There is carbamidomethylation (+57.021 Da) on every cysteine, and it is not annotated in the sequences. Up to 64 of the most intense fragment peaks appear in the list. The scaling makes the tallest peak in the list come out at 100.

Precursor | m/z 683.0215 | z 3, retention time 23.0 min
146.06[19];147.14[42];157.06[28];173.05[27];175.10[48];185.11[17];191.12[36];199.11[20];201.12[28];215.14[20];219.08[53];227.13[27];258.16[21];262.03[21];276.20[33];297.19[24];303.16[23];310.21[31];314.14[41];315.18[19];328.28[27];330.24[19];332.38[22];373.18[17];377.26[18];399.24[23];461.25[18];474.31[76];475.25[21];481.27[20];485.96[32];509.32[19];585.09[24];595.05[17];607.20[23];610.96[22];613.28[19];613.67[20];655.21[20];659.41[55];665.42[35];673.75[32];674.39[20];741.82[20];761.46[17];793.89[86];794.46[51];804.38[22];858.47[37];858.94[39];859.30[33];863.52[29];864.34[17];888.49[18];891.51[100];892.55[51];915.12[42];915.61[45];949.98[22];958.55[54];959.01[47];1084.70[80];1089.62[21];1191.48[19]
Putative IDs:
1. MSLESSQAEPVKTPASTKR 99%
Modified residues: none; Chemical formula: C85H147N25O31S; Theoretical neutral mass: 2046.0416 Da; Matched intensity: 35%; Bonds covered: 9 of 18; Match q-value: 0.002; Protein: Proliferation marker protein Ki-67 (Mki67, E9PVX6); Protein's organism: Mus musculus; Observed mass: 2046.043 Da; Residues the ladder does not order: S5-E9, P10-V11, K12-T13, P14-T17
Marked peaks: 793.89 (y15^2) | 1084.70 (y10) | 659.41 (y6) | 958.55 (y18^2) | 219.08 (b2) | 175.10 (y1) | 915.12 (y17^2) | 314.14 (b3-H2O) | 858.94 (y16^2) | 191.12 (a2) | 157.06 (y1-H2O) | 201.12 (b2-H2O) | 303.16 (y2) | 607.20 (y11^2 or a6) | 332.38 (b3) | 330.24 (y6^2 or y9^3) | 461.25 (b4) | 888.49 (y8)

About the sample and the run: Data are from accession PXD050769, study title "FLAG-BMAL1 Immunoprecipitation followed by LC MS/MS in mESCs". The sample material stems from Mus musculus. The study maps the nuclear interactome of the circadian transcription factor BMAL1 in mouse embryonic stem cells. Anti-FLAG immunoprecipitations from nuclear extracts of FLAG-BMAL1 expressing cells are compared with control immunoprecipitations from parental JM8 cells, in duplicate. Conditions of this sample: strain: embryonic stem cells; material: nuclear extract; genotype: FLAG-BMAL1 expressing; treatment: anti-FLAG immunoprecipitation; extract: anti-FLAG pull-down, on-bead tryptic digest. Proteins were digested with trypsin. Tandem mass spectra were obtained on LTQ Orbitrap by means of HCD fragmentation. Low-resolution MS/MS; allow 0.5 m/z on fragment masses.